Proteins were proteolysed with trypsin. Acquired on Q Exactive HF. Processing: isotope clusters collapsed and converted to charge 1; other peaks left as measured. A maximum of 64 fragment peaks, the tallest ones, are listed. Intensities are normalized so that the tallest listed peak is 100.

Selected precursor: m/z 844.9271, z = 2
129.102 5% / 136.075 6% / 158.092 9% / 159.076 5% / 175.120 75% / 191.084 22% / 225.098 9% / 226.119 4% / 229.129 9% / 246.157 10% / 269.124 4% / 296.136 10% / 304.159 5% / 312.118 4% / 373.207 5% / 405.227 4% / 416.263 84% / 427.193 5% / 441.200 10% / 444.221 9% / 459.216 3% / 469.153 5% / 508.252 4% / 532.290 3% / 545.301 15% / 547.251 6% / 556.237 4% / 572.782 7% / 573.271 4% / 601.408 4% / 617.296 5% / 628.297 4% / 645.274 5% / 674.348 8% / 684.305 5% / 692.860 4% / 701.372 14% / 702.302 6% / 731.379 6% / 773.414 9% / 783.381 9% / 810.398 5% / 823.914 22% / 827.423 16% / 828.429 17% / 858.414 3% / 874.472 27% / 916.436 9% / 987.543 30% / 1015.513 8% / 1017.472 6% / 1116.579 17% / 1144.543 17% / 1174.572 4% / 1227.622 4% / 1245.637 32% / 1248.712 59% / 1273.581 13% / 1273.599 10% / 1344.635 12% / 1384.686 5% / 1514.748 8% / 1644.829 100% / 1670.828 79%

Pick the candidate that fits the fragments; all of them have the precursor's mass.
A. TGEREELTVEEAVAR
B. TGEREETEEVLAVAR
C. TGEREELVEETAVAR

A

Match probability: 0.99
Ions assigned: 158.092: y1-NH3 | 159.076: b2 | 175.120: y1 | 229.129: y2-NH3 | 246.157: y2 | 416.263: y4 | 427.193: b4-NH3 | 444.221: b4 | 508.252: b9²⁺ | 545.301: y5 | 556.237: b5-NH3 | 572.782: b10²⁺ | 573.271: b5 | 628.297: b11-H2O²⁺ | 674.348: y6 | 684.305: b6-H2O | 692.860: y12-NH3²⁺ | 701.372: y12²⁺ | 702.302: b6 | 773.414: y7 | 874.472: y8 | 916.436: b8 | 987.543: y9 | 1015.513: b9 | 1116.579: y10 | 1144.543: b10 | 1227.622: y11-H2O | 1245.637: y11 | 1273.599: b11 | 1344.635: b12 | 1384.686: y12-NH3 | 1514.748: b14